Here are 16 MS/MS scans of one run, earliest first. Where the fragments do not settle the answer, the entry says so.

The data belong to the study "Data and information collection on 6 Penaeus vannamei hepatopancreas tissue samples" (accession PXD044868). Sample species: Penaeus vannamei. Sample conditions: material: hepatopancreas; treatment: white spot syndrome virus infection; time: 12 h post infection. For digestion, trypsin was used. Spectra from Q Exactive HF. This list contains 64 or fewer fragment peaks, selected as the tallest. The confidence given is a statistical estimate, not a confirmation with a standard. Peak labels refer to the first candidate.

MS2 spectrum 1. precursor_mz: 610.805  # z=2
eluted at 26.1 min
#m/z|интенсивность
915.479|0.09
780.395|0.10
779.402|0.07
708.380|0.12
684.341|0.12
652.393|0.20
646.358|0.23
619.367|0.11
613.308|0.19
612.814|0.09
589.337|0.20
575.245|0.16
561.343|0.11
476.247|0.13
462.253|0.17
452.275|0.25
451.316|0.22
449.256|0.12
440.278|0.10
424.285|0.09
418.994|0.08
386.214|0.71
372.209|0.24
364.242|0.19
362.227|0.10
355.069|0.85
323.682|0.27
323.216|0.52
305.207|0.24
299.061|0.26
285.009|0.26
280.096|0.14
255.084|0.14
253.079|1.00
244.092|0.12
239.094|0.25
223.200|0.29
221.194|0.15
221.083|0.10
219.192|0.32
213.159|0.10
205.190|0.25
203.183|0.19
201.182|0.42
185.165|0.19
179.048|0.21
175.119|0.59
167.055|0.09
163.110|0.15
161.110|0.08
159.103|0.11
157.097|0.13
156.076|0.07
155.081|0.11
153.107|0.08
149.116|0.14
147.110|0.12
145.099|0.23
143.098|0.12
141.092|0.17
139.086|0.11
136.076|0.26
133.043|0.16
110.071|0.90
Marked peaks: 179.048 y1; 280.096 y2; 575.245 y5; 452.275 b1; 589.337 b2; 646.358 b3; 372.209 b4(2+); 462.253 b6-18(2+); 424.285 a1; 561.343 a2; 110.071 H immonium; 133.043 C(cam) immonium
Possible sequences:
1. [+304.2054]-FHGPPTTC[+57.0215] - moderate, 65%

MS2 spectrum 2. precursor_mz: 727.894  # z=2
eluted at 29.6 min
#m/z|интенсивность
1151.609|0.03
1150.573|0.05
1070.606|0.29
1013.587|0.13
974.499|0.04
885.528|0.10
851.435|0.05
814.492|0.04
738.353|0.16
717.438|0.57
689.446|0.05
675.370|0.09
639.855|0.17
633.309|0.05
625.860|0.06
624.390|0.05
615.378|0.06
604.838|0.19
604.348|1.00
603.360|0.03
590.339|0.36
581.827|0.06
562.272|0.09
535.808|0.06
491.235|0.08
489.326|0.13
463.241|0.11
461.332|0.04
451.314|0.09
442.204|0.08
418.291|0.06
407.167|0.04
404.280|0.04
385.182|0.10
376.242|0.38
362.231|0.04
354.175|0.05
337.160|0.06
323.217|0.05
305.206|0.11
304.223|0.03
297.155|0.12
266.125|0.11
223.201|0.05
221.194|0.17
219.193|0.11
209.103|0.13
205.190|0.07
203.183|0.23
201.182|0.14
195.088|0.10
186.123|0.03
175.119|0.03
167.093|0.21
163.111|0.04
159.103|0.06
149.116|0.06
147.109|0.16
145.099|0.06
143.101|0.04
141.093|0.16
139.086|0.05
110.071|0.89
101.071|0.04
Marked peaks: 385.182 y4; 442.204 y5; 738.353 y8; 851.435 y9; 376.242 b1; 489.326 b2; 717.438 b4; 814.492 b5; 885.528 b6; 1013.587 b7; 1070.606 b8; 604.348 b9(2+); 639.855 b10(2+); 675.370 b11(2+); 461.332 a2; 689.446 a4; 167.093 GH-28 internal; 195.088 GH internal; 209.103 HA internal; 266.125 GHA internal; 297.155 PAQ internal; 337.160 GHAA internal; 354.175 PAQG internal; 491.235 PAQGH internal; 562.272 PAQGHA internal; 101.071 Q immonium; 110.071 H immonium
Possible sequences:
1. [+304.2054]-AIDIPAQGHAAS - very high, 99%

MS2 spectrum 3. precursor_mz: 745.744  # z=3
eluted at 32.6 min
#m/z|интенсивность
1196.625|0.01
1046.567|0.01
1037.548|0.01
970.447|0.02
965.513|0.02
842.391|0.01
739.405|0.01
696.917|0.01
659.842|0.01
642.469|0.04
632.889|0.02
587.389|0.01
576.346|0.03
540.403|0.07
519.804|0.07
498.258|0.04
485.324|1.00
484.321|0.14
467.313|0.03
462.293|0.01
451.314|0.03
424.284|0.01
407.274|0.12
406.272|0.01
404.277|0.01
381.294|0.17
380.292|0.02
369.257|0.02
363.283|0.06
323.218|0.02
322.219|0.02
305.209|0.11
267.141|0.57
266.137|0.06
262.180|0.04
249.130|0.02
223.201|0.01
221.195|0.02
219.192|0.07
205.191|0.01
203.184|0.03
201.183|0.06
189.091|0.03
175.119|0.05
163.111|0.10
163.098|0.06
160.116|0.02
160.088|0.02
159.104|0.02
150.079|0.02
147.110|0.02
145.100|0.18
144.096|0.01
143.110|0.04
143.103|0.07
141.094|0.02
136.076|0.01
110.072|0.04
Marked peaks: 175.119 y1; 498.258 y3; 842.391 y6; 970.447 y7; 1196.625 y9; 369.257 b1(2+); 462.293 b3(2+); 519.804 b4(2+); 576.346 b5(2+); 632.889 b6(2+); 696.917 b7(2+); 739.405 p-18(3+); 110.072 H immonium; 305.209 cleaved tag
Possible sequences:
1. [+304.2054]-K[+304.2054]GEDLIQQTDWHR at M+1 - high, 90%

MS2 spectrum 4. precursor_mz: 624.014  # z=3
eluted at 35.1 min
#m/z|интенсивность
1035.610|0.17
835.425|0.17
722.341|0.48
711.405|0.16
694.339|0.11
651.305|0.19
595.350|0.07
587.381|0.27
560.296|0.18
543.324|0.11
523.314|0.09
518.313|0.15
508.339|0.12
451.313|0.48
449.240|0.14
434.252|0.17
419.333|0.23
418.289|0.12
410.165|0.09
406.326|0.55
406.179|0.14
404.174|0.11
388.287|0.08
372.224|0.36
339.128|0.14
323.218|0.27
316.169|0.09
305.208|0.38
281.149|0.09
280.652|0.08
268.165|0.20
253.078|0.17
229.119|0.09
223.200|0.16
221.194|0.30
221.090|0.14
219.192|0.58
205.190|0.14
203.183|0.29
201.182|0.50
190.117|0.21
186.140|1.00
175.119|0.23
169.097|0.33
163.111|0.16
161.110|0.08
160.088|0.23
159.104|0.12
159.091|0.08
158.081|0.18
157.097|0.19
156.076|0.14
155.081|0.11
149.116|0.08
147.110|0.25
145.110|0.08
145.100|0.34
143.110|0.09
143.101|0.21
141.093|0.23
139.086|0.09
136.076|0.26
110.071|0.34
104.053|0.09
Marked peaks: 281.149 y2; 449.240 y4; 1035.610 y7; 518.313 y7(2+); 434.252 b1; 651.305 b3; 722.341 b4; 835.425 b5; 711.405 b8(2+); 136.076 Y immonium
Possible sequences:
1. [+304.2054]-EGC[+57.0215]ALPGK[+304.2054]PAVY - low, 60%

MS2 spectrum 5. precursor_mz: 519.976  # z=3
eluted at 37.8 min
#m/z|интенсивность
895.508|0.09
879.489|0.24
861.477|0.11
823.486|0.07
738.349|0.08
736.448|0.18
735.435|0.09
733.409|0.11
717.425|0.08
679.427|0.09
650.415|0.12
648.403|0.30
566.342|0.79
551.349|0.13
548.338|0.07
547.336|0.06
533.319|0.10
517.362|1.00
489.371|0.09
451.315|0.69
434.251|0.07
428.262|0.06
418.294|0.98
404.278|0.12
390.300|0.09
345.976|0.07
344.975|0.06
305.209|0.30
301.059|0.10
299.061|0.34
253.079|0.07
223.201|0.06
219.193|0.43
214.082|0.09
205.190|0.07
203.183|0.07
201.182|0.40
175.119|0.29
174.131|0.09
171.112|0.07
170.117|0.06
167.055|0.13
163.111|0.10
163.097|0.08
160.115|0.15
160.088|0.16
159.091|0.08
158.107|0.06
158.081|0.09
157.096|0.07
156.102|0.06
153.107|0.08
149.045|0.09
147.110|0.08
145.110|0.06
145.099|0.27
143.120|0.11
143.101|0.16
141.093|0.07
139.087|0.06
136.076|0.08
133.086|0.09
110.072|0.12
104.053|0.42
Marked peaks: 451.315 y1; 566.342 y2; 679.427 y3; 736.448 y4; 823.486 y5; 418.294 b1; 517.362 b2; 648.403 b3; 735.435 b4; 879.489 b6; 548.338 y2-18; 717.425 b4-18; 861.477 b6-18; 390.300 a1; 489.371 a2; 171.112 GL internal; 104.053 M immonium; 305.209 cleaved tag
Possible sequences:
1. [+304.2054]-LVMSSGLDK[+304.2054] - very high, 99%

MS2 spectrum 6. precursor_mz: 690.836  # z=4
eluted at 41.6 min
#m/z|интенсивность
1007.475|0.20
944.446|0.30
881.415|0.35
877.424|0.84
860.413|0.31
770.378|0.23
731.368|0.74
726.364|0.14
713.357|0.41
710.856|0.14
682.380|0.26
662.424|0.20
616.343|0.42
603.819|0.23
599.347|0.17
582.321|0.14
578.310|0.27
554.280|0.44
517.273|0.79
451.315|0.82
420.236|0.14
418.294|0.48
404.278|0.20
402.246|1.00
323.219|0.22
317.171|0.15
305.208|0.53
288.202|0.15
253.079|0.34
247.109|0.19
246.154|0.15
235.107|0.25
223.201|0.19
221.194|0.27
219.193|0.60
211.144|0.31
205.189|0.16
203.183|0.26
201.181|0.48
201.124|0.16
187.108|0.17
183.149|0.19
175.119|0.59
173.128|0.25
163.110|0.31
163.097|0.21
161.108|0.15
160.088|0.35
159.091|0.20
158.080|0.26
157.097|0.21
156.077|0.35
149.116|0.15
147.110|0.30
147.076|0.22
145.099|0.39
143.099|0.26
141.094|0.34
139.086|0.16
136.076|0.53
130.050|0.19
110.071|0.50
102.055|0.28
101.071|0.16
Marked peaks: nothing assigned
Possible sequences: unidentified

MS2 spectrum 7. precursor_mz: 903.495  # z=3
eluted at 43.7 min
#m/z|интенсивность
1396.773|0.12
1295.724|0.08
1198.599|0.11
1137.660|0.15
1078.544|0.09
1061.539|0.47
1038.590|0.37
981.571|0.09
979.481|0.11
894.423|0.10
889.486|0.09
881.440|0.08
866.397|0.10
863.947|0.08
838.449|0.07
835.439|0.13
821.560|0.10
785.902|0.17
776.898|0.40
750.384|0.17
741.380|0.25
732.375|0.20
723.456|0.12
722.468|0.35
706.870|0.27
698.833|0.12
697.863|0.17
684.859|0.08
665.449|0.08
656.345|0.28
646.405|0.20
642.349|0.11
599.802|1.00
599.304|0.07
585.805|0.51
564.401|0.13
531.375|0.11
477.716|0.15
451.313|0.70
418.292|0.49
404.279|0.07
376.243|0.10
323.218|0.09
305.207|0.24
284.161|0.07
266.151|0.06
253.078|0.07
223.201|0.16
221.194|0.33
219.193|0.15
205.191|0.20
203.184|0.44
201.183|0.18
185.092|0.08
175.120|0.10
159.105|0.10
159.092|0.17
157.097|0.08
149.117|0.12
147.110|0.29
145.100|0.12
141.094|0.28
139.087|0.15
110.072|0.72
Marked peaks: 451.313 y1; 564.401 y2; 665.449 y3; 722.468 y4; 981.571 y6; 1038.590 y7; 1137.660 y8; 1295.724 y10; 1396.773 y11; 418.292 b1; 531.375 b2; 646.405 b3; 889.486 b5; 1061.539 b7; 1198.599 b8; 599.802 b8(2+); 656.345 b9(2+); 706.870 b10(2+); 750.384 b11(2+); 785.902 b12(2+); 835.439 b13(2+); 863.947 b14(2+); 697.863 b10-18(2+); 741.380 b11-18(2+); 776.898 b12-18(2+); 157.097 VG internal; 110.072 H immonium
Possible sequences:
1. [+304.2054]-LLDNEGDHITSAVGC[+57.0215]VGTIK[+304.2054] at M+1 - very high, 99%

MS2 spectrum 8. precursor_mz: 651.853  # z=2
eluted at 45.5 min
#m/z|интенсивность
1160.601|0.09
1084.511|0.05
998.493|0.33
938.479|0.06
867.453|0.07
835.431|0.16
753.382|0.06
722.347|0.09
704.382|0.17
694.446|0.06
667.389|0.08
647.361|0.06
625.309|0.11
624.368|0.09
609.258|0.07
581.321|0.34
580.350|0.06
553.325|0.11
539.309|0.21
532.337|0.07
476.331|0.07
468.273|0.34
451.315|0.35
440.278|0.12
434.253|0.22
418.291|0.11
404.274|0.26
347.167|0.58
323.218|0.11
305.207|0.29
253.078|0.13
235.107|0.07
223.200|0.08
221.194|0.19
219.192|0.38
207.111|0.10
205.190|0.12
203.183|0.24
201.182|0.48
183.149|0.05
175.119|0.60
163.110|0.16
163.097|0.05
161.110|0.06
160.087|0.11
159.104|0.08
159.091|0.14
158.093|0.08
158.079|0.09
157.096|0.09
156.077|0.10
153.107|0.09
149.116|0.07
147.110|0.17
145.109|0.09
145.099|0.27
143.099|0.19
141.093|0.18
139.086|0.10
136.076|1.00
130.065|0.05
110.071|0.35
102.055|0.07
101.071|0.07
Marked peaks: 175.119 y1; 347.167 y3; 609.258 y5; 722.347 y6; 835.431 y7; 468.273 b1; 694.446 b3; 158.093 y1-17; 440.278 a1; 136.076 Y immonium
Possible sequences:
1. [+304.2054]-YLIFDGDR - very high, 98%

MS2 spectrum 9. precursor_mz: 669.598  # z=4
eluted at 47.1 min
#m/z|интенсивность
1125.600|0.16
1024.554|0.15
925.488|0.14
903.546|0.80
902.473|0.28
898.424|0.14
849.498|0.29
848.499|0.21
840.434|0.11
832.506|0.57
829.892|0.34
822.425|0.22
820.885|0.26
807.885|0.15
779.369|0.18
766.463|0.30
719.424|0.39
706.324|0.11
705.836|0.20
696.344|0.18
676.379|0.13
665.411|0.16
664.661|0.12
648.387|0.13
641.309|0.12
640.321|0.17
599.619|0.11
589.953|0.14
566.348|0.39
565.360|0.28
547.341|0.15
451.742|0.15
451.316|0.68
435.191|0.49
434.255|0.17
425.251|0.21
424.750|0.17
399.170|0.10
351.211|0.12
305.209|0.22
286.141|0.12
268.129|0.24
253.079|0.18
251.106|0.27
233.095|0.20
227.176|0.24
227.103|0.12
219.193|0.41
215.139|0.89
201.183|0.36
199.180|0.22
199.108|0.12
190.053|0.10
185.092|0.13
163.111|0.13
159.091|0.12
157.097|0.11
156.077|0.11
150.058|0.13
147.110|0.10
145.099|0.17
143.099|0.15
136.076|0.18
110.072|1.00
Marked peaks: 451.316 y1; 566.348 y2; 665.411 y3; 766.463 y4; 696.344 b3; 641.309 b7(2+); 705.836 b8(2+); 779.369 b9(2+); 829.892 b10(2+); 898.424 b11(2+); 648.387 y3-17; 820.885 b10-18(2+); 110.072 H immonium; 159.091 W immonium
Possible sequences:
1. [+304.2054]-FEDDRWQEFTHLTVDK[+304.2054] at M+1 - very high, 98%

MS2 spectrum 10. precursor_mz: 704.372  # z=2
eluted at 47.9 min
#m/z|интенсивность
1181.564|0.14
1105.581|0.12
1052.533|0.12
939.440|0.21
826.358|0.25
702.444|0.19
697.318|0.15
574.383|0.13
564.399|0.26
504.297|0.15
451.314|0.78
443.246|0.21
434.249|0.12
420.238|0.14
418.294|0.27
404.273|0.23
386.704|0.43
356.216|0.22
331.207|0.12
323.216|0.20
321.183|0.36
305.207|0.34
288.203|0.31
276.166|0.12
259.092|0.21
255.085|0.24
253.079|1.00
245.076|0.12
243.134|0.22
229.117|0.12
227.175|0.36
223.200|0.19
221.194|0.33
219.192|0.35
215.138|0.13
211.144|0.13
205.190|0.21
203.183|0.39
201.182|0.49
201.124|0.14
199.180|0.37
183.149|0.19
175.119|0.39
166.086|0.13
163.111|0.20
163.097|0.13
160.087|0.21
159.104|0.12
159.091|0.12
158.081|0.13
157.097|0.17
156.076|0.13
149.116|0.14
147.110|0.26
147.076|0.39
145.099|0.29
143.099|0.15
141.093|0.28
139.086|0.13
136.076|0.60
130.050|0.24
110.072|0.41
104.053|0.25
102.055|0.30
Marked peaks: nothing assigned
Possible sequences: unassigned

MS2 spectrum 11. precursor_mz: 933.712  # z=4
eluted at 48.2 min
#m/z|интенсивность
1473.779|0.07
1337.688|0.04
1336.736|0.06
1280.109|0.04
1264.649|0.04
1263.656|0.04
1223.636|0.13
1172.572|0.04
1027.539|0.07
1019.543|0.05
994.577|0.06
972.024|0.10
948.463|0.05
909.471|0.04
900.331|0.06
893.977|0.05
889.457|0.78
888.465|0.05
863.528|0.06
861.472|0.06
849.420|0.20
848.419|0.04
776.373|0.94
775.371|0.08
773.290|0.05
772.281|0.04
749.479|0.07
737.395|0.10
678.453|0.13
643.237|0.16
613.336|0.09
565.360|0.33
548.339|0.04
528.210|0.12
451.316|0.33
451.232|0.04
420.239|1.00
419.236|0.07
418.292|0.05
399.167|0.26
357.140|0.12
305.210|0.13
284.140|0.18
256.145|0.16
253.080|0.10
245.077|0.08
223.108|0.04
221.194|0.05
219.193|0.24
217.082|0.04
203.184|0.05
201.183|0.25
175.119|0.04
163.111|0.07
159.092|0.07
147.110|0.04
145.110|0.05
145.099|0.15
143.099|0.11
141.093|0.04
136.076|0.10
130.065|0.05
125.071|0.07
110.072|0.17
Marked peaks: 451.316 y1; 565.360 y2; 678.453 y3; 749.479 y4; 863.528 y5; 994.577 y6; 1223.636 y8; 1336.736 y9; 1473.779 y10; 737.395 y10(2+); 893.977 y13(2+); 972.024 y15(2+); 1280.109 y20(2+); 420.239 b1; 776.373 b5; 889.457 b6; 1172.572 b8; 548.339 y2-17; 1027.539 y16-17(2+); 217.082 DE-28 internal; 245.077 DE internal; 256.145 PW-28 internal; 284.140 PW internal; 357.140 PSGD internal; 399.167 PWD internal; 451.232 DVVH internal; 528.210 PWDE internal; 643.237 PWDED internal; 772.281 PWDEDE internal; 110.072 H immonium; 159.092 W immonium; 305.210 cleaved tag; 773.290 PWDEDE internal M+1
Possible sequences:
1. [+304.2054]-DPSGDIPWDEDEQGVDVVHINDMNALNK[+304.2054] at M+1 - very high, 98%

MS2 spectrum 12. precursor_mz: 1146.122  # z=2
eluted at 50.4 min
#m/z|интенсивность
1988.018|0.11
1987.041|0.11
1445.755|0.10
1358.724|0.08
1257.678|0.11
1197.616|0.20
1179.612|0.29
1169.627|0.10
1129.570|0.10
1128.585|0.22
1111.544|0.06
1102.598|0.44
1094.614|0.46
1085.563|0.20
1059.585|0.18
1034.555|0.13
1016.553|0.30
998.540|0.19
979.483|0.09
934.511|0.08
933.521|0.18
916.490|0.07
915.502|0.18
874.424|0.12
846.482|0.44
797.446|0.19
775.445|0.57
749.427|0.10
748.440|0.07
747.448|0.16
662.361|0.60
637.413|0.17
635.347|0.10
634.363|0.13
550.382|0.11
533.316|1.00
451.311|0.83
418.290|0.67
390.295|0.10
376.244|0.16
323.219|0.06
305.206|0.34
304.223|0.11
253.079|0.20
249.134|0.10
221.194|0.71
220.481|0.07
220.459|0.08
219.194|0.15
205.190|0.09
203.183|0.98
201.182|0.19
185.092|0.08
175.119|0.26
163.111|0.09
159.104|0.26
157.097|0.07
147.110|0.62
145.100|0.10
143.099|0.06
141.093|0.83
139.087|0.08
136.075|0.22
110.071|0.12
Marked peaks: 451.311 y1; 550.382 y2; 637.413 y3; 797.446 y4; 1094.614 y7; 1257.678 y8; 1358.724 y9; 1445.755 y10; 418.290 b1; 533.316 b2; 662.361 b3; 775.445 b4; 846.482 b5; 933.521 b6; 1034.555 b7; 1197.616 b8; 915.502 b6-18; 1016.553 b7-18; 1179.612 b8-18; 390.295 a1; 634.363 a3; 747.448 a4; 1169.627 a8; 157.097 PS-28 internal; 185.092 PS internal; 136.075 Y immonium
Possible sequences:
1. [+304.2054]-LDELASTYPSLC[+57.0215]SVK[+304.2054] - very high, 99%

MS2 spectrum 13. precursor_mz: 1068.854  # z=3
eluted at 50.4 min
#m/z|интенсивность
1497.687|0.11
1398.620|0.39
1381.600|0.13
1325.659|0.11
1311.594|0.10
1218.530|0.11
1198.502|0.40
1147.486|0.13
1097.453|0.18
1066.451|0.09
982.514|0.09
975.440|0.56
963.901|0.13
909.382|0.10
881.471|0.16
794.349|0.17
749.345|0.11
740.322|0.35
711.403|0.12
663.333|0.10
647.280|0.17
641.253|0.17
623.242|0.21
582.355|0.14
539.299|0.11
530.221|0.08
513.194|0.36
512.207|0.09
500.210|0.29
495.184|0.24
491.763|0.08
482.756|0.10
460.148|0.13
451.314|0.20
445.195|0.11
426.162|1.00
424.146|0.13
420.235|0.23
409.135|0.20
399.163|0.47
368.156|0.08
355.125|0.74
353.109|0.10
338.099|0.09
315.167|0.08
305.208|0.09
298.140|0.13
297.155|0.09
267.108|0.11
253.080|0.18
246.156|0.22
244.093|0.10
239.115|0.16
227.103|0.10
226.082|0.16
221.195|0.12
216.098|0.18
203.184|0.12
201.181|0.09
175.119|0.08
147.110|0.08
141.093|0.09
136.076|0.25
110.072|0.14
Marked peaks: 175.119 y1; 246.156 y2; 749.345 y7; 975.440 y9; 1147.486 y11; 1218.530 y12; 1381.600 y13; 881.471 b5; 982.514 b6; 1325.659 b9; 136.076 Y immonium
Possible sequences:
1. [+304.2054]-SM[+15.9949]QTLTLDDVVLGQYAGDPEGTTEDAR at M+2 - high, 90%

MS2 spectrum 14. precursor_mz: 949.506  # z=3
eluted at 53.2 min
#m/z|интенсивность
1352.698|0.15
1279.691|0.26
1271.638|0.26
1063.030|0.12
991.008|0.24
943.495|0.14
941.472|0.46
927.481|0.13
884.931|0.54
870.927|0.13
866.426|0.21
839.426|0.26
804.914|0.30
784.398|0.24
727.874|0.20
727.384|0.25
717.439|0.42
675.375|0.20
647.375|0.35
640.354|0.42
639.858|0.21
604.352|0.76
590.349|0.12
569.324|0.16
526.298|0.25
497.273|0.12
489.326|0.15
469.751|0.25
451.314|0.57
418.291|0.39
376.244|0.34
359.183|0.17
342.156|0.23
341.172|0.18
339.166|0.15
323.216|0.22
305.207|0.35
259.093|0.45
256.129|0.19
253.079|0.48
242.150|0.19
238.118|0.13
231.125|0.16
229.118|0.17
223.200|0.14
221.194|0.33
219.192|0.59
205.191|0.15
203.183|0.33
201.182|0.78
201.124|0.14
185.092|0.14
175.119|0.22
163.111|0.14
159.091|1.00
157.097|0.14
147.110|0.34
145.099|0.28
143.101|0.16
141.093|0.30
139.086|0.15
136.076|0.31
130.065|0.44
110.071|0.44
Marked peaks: 451.314 y1; 784.398 y11(2+); 647.375 b3; 469.751 b5(2+); 526.298 b6(2+); 1279.691 b8; 640.354 b8(2+); 866.426 b12(2+); 943.495 p-18(3+); 136.076 Y immonium
Possible sequences:
1. [+304.2054]-RADYQLIDISDDGYLSLMK[+304.2054], carrying a sodium ion in place of a proton (+21.982 Da) at an undetermined site - low, 40%

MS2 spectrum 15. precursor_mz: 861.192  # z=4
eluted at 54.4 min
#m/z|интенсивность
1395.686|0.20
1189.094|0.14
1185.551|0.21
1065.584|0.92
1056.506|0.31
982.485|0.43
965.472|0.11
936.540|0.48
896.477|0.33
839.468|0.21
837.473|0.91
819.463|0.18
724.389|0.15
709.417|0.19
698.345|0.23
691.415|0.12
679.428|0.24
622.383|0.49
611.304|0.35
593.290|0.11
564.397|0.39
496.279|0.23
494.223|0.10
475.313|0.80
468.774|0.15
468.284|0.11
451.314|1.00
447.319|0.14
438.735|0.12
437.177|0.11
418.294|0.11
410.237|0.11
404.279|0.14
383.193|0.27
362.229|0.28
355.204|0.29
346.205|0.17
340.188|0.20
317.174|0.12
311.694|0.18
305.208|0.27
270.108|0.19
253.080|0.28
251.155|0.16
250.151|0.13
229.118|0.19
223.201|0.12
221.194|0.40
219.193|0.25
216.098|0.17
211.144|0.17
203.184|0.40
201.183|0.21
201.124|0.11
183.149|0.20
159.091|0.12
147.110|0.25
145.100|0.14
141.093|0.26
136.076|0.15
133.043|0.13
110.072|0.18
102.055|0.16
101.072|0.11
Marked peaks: 451.314 y1; 564.397 y2; 679.428 y3; 839.468 y4; 896.477 y5; 1056.506 y6; 1185.551 y7; 1395.686 y9; 698.345 y9(2+); 1189.094 y19(2+); 362.229 b1; 475.313 b2; 622.383 b3; 709.417 b4; 837.473 b5; 936.540 b6; 1065.584 b7; 691.415 b4-18; 819.463 b5-18; 447.319 a2; 183.149 PL-28 internal; 201.124 LS internal; 211.144 PL internal; 216.098 SQ internal; 229.118 VE internal; 270.108 PN[+0.9840]G internal; 340.188 PLE internal; 383.193 PN[+0.9840]GI internal; 611.304 PN[+0.9840]GIID internal; 101.072 Q immonium; 102.055 E immonium; 133.043 C(cam) immonium
Possible sequences:
1. [+304.2054]-GIFSQVEPN[+0.9840]GIIDLSGNPLEC[+57.0215]GC[+57.0215]DLK[+304.2054] - high, 85%

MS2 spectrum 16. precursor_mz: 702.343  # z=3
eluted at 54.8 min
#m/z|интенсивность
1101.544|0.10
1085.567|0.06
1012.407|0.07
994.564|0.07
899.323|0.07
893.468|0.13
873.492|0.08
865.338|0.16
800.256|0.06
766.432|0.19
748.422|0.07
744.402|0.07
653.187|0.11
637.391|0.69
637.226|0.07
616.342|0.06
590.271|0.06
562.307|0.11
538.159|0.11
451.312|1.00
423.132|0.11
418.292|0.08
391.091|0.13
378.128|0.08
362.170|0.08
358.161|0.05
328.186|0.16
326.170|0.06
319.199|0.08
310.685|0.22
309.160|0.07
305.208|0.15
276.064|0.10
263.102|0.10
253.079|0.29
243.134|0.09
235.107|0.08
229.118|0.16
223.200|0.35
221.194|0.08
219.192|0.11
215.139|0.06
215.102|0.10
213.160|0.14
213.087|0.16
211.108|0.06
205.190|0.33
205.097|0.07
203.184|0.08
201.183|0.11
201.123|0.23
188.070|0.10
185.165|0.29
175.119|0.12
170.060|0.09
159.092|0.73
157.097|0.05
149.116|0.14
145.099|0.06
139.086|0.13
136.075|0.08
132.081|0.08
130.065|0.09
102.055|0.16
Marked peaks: 451.312 y1; 637.391 y2; 319.199 y2(2+); 766.432 y3; 994.564 y5; 213.160 b2; 328.186 b3; 590.271 b5; 865.338 b7; 1012.407 b8; 310.685 y2-17(2+); 748.422 y3-18; 185.165 a2; 201.123 DL-28 internal; 215.102 VD internal; 215.139 LE-28 internal; 229.118 DL internal; 235.107 DF-28 internal; 243.134 LE internal; 263.102 DF internal; 276.064 DC[+57.0215] internal; 358.161 DLE internal; 362.170 VDF internal; 378.128 DFD internal; 391.091 DC[+57.0215]D internal; 423.132 FDC[+57.0215] internal; 538.159 DFDC[+57.0215] internal; 102.055 E immonium; 159.092 W immonium
Possible sequences:
1. IVDFDC[+57.0215]DFVDLEWK[+304.2054] - very high, 99%